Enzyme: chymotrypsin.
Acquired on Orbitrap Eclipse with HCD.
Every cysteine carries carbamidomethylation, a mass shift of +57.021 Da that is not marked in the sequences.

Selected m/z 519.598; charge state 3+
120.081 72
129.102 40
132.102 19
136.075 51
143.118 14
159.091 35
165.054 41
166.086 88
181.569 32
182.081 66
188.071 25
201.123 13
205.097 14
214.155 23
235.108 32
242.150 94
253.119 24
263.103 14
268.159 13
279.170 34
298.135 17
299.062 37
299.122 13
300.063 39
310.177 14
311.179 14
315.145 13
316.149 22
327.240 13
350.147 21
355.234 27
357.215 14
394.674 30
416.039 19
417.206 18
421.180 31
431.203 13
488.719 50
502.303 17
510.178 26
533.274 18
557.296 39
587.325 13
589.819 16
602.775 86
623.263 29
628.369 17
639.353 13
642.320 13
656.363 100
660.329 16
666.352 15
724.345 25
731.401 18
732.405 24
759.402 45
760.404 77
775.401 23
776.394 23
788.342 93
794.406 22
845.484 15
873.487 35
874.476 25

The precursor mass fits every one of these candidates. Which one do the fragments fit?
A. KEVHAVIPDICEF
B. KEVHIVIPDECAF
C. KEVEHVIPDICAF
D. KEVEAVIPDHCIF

KEVEAVIPDHCIF, candidate D. Count the b and y ions that match: 2 for A, 2 for B, 2 for C and 7 for D.

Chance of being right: 99%
Assignments: 120.081 is Imm-F, 166.086 is y1, 279.170 is y2, 350.147 is PDH internal, 357.215 is b3, 394.674 is y6++, 510.178 is PDHC internal, 557.296 is b5, 623.263 is PDHCI internal, 628.369 is a6, 656.363 is b6, 788.342 is y6